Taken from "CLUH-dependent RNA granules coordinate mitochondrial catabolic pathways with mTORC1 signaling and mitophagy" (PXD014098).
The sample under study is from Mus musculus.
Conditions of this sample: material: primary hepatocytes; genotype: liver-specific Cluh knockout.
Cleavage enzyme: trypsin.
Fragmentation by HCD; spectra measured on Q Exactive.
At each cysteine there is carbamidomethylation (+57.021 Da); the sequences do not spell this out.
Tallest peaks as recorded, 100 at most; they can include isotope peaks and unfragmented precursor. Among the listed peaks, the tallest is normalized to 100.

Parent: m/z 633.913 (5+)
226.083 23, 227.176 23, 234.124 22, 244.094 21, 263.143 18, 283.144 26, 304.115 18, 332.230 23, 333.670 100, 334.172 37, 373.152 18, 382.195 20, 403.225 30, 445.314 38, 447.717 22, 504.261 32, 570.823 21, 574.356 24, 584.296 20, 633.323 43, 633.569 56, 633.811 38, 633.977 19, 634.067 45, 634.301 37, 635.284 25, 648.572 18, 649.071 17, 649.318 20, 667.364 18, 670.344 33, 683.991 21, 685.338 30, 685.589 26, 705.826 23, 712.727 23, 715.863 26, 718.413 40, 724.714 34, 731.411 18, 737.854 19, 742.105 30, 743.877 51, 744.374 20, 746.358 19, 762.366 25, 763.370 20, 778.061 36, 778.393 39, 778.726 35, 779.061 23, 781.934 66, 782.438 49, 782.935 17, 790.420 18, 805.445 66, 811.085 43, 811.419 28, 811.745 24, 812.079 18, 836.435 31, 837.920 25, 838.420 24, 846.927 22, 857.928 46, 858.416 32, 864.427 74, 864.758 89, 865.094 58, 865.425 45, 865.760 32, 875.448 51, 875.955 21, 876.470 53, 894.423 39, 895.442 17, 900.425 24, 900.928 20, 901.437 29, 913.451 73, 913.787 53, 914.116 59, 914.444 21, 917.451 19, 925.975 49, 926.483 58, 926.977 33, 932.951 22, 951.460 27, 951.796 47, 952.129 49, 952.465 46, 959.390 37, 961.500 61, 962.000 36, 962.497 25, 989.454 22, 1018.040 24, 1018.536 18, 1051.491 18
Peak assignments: 332.230 [y3]; 445.314 [y4]; 574.356 [y5]; 718.413 [y7]; 805.445 [y8]; 403.225 [y8^2]; 876.470 [y9]; 667.364 [y13^2]; 875.448 [y17^2]; 925.975 [y18^2]; 961.500 [y19^2]; 1018.040 [y20^2]; 724.714 [y21^3]; 778.061 [y22^3]; 811.085 [y23^3]; 864.427 [y24^3]; 913.451 [y25^3]; 951.460 [y26^3]; 778.393 [y22^3+i]; 778.726 [y22^3+2i]; 779.061 [y22^3+3i]; 811.419 [y23^3+i]; 864.758 [y24^3+i]; 865.094 [y24^3+2i]; 865.425 [y24^3+3i]; 875.955 [y17^2+i]; 913.787 [y25^3+i]; 914.116 [y25^3+2i]; 914.444 [y25^3+3i]; 926.483 [y18^2+i]; 926.977 [y18^2+2i]; 951.796 [y26^3+i]; 952.129 [y26^3+2i]; 952.465 [y26^3+3i]; 962.000 [y19^2+i]; 962.497 [y19^2+2i]; 1018.536 [y20^2+i]
Candidate peptides:
* LAENFCVCHLATGDMLRAMVASGSELGKK [confident, 99%]
Monoisotopic mass: 3164.5239 Da; Cleavages seen: 17 of 28; Precursor neutral mass: 3164.529 Da; Order not fixed by the main ion series: L1-E3, G13-L16, R17-V20, G23-S24, G27-K29